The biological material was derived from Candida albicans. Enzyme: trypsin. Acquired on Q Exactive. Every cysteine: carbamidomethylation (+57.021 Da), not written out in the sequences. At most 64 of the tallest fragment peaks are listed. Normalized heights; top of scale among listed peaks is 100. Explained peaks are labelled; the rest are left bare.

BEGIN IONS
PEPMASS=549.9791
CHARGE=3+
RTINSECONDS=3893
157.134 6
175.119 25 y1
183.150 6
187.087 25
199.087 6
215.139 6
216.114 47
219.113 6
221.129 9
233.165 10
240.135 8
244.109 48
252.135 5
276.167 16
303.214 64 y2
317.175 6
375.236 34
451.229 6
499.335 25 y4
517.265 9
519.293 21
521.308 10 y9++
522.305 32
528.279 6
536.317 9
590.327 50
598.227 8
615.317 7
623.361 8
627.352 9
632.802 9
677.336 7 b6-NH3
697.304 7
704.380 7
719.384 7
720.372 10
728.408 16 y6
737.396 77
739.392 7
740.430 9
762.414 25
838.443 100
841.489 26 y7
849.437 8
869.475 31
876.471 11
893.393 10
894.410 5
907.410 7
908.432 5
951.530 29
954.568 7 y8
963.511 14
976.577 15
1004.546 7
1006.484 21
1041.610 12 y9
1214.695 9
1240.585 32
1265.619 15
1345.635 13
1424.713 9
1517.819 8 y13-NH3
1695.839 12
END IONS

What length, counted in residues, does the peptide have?
The peptide is 14 residues long.

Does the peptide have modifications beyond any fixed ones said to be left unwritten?
Nope.

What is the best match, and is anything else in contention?
IQFAFSILNDPVKR
Conf.: secure, 99%
Likely also present: ELREVIELPLKNPELFTR/4 at m/z 549.81, with y2 276.167, b4 528.279, y4 536.317, b6 740.430, y6 762.414, b7 869.475, y10 1214.695